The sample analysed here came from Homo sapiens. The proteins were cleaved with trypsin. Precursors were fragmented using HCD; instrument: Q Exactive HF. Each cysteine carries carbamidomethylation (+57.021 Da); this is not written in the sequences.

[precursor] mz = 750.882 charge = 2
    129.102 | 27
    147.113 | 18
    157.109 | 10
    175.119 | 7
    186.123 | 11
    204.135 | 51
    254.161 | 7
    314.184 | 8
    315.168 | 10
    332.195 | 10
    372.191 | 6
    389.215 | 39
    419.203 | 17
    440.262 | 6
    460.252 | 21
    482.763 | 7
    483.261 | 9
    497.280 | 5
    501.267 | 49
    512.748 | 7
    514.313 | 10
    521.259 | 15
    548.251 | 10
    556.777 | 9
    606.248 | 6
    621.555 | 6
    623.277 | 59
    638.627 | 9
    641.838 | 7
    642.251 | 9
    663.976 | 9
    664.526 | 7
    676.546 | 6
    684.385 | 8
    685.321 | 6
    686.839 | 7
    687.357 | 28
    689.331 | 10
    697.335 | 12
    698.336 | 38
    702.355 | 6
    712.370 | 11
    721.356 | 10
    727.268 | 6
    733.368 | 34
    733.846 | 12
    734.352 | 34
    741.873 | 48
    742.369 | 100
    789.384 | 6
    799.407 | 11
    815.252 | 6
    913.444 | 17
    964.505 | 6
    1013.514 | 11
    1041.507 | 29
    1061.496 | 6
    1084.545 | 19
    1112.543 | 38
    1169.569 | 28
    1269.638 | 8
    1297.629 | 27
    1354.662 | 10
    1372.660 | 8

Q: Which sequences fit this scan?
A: RPSVGSQSNQAGQGK, probability 99%

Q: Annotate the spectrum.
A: 742.369: prec-NH3++, 204.135: y2, 741.873: prec-H2O++, 389.215: y4, 1112.543: b11, 1041.507: b10, 1169.569: b12, 129.102: y1-H2O, 1297.629: b13, 460.252: y5, 1084.545: a11, 147.113: y1, 913.444: b9, 521.259: b10++, 799.407: b8, 186.123: y2-H2O, 712.370: b7, 1013.514: a10, 1354.662: b14, 332.195: y3, 315.168: y3-NH3, 556.777: b11++, 1269.638: a13, 684.385: a7, 314.184: y3-H2O, 512.748: b10-NH3++, 254.161: b2, 1061.496: y11, 440.262: b4, 702.355: y7, 372.191: y4-NH3, 789.384: y8, 685.321: y7-NH3, 497.280: b5

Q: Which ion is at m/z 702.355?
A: It is y7 at m/z 702.355: the last 7 residues (NQAGQGK), charge 1+.

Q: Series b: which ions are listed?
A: b2, b4, b5, b7, b8, b9, b10, b11, b12, b13 and b14.

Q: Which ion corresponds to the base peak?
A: The m/z 742.369 peak is prec-NH3++, meaning the whole peptide after loss of ammonia.